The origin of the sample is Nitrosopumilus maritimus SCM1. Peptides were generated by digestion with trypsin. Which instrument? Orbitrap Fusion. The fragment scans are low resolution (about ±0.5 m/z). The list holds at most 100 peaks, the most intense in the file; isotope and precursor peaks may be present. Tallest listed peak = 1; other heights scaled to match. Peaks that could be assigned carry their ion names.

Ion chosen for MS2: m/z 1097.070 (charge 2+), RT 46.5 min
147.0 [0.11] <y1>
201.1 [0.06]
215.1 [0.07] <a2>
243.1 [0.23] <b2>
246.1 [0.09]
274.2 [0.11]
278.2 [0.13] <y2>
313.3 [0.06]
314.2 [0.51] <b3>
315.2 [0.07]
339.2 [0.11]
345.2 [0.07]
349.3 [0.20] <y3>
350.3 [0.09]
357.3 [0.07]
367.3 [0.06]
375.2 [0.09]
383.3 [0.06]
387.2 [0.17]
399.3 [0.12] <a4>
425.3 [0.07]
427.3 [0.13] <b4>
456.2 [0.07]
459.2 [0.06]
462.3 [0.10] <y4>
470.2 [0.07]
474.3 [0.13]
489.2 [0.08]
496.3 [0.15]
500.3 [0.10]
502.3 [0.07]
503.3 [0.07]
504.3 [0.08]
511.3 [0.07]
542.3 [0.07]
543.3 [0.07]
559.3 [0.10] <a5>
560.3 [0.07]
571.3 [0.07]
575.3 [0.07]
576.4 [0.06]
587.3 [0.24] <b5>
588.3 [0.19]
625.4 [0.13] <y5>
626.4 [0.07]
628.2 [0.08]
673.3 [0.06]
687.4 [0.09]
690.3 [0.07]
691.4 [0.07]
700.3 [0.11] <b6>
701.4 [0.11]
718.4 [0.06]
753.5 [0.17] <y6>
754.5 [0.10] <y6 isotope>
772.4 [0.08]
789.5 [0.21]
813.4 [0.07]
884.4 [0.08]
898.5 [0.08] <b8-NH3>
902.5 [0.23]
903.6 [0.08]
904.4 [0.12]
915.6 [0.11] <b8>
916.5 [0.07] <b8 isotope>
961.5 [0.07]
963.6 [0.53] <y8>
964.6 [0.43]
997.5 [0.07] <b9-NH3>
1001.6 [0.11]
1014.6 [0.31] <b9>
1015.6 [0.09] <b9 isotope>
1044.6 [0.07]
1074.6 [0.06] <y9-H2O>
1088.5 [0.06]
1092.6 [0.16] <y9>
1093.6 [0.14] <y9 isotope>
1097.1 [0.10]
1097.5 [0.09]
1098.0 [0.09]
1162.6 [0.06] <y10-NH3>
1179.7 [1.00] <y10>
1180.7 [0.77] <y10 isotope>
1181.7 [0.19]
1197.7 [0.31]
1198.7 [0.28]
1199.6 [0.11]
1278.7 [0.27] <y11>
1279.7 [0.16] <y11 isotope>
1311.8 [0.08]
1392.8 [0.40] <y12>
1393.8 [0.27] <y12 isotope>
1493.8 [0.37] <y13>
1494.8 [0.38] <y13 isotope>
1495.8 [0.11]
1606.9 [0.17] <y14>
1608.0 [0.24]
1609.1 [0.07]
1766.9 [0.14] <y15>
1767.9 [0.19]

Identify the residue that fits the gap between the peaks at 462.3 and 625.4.
Between the peaks lies a gap of 163.1, matching tyrosine (Y), for which the residue mass is 163.1.

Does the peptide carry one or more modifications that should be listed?
Yes. Present: carbamidomethylation on C5.

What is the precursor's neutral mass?
2192.125 Da, the result of (m/z minus 1.00728) times 2.

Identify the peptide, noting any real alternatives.
LEALC(cam)LTNVSEPIQYIAMK [99%]

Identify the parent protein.
Aminotransferase (Nmar_0546, A9A229), residues 334 to 352.